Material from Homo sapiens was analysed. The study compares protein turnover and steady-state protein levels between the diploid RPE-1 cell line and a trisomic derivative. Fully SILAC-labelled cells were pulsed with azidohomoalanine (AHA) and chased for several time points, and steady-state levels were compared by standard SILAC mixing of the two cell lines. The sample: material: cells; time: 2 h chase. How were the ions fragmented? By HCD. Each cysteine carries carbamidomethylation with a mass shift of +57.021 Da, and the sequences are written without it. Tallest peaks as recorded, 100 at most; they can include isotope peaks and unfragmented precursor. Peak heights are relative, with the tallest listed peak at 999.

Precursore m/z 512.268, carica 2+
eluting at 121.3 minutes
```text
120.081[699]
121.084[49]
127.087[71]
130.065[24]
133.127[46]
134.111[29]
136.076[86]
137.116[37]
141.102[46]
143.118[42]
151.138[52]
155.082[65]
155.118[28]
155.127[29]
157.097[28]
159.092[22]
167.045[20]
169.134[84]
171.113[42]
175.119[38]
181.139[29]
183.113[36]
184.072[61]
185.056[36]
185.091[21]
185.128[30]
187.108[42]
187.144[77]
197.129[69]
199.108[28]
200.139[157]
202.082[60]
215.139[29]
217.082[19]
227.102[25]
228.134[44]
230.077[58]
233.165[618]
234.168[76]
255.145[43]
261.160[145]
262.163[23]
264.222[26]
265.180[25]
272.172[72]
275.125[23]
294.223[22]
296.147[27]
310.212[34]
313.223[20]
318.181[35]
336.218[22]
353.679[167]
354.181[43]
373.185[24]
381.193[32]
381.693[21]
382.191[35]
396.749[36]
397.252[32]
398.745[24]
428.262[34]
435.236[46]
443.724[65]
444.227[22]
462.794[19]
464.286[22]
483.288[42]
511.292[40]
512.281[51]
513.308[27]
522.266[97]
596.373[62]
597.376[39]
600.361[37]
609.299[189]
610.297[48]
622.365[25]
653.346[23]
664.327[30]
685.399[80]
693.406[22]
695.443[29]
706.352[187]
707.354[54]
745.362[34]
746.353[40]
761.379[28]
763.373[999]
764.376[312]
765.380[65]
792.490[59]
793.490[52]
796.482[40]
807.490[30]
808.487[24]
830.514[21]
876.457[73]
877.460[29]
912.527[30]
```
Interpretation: FLGPSSYPR
Chance of being right: 99%
Molecular formula: C48H70N12O13
Monoisotopic mass: 1022.5185 Da
Intensity explained: 65%
Protein: Fos-related antigen 1 (FOSL1, P15407)
Species: Homo sapiens
Order not fixed by the main ion series: none
Assignments:
- 175.119: y1+
- 272.172: y2+
- 435.236: y3+
- 522.266: y4+
- 609.299: y5+
- 706.352: y6+
- 353.679: y6++
- 763.373: y7+
- 382.191: y7++
- 876.457: y8+
- 261.160: b2+
- 318.181: b3+
- 255.145: y2-NH3+
- 296.147: y5-H2O++
- 745.362: y7-H2O+
- 746.353: y7-NH3+
- 373.185: y7-H2O++
- 233.165: a2+
- 127.087: int(GP-CO)
- 143.118: int(LG-CO)
- 155.082: int(GP)
- 157.097: int(PS-CO)
- 171.113: int(LG)
- 185.091: int(PS)
- 120.081: imm F
- 136.076: imm Y
- 121.084: imm F isotope
- 234.168: a2+ isotope
- 262.163: b2+ isotope
- 354.181: y6++ isotope
- 610.297: y5+ isotope
- 707.354: y6+ isotope
- 764.376: y7+ isotope
- 765.380: y7+ 2nd isotope
- 877.460: y8+ isotope